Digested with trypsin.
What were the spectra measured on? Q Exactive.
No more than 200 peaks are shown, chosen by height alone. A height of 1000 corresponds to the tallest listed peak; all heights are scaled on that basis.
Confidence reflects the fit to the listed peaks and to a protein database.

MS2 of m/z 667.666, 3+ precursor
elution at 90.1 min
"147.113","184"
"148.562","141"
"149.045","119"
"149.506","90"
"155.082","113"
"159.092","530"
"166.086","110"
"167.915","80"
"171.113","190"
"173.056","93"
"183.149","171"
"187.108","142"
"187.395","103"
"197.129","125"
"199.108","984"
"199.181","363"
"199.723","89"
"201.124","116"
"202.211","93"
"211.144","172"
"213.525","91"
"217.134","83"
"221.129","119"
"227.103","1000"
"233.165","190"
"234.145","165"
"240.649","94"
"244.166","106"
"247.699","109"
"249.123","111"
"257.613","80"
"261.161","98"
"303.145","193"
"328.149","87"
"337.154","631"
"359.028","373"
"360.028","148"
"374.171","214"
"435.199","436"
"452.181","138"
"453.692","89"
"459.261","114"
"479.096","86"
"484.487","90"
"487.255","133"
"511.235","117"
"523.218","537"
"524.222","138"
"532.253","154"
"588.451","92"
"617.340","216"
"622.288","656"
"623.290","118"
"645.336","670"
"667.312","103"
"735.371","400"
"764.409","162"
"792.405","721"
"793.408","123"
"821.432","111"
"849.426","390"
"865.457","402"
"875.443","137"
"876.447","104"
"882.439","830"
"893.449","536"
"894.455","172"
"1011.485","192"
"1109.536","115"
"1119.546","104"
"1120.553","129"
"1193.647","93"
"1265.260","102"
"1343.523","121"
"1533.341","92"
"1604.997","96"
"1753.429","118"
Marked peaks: 227.103 int PE; 199.108 int TP; 882.439 y(8); 792.405 b(6); 645.336 b(5); 622.288 y(6); 337.154 y(3); 523.218 y(5); 893.449 b(7); 435.199 b(3); 865.457 a(7); 735.371 y(7); 617.340 a(5); 374.171 int PEF; 303.145 b(2)-NH3; 1011.485 y(9); 233.165 int LF-CO; 171.113 int VA; 147.113 y(1); 894.455 b(7) iso1; 211.144 int PL; 183.149 int PL-CO; 234.145 y(2); 764.409 a(6); 532.253 b(4); 452.181 y(4); 524.222 y(5) iso1; 875.443 b(7)-H2O; 487.255 int PEFI; 1120.553 b(9) iso1; 793.408 b(6) iso1; 221.129 int FT-CO; 623.290 y(6) iso1; 459.261 int PLFT; 249.123 int FT; 876.447 b(7)-H2O iso1; 1119.546 b(9); 261.161 int LF; 328.149 int TPE
Call: YRDPLFTPEFIVADCSK (almost certain)
Mods: none
Molecular formula: C92H137N21O27S
Calculated mass: 1999.9713 Da
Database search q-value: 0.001
Observed mass: 1999.976 Da
Residues whose order the peaks leave open: Y1-D3